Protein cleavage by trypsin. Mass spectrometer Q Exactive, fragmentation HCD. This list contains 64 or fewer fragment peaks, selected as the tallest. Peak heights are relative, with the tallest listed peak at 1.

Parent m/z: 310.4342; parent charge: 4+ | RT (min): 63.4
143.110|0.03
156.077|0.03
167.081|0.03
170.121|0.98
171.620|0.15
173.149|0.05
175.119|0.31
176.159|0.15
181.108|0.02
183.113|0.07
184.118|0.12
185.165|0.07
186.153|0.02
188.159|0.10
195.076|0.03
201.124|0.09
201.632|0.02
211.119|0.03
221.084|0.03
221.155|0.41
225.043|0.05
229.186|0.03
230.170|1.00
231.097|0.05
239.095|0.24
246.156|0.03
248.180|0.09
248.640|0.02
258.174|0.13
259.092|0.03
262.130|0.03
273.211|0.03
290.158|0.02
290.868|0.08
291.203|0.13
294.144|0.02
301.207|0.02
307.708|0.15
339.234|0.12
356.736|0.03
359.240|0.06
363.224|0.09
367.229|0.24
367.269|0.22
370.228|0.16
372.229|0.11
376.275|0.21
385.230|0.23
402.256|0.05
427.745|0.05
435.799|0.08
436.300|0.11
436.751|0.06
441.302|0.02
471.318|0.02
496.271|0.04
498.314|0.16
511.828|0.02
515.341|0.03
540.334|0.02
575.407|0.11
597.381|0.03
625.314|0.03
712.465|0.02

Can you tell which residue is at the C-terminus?
Arginine, R.

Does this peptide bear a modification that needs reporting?
Yes. On the peptide: a TMT 6/10/11-plex tag on the N-terminus.

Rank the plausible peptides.
(+229.16)-HEEVIARR
How sure: 0.99

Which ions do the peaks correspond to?
175.119 = y(1), 402.256 = y(3), 201.632 = y(3) 2+, 515.341 = y(4), 258.174 = y(4) 2+, 307.708 = y(5) 2+, 372.229 = y(6) 2+, 436.751 = y(7) 2+, 367.229 = b(1), 184.118 = b(1) 2+, 496.271 = b(2), 248.640 = b(2) 2+, 625.314 = b(3), 385.230 = y(3)-NH3, 498.314 = y(4)-NH3, 597.381 = y(5)-NH3, 363.224 = y(6)-H2O 2+, 427.745 = y(7)-H2O 2+, 339.234 = a(1), 230.170 = tag ion

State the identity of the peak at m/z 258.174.
m/z 258.174 is labelled y(4) 2+, which refers to the last 4 residues (IARR), charge 2+.

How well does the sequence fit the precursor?
Compared with the calculated m/z (310.4346), the error amounts to -1.4 ppm.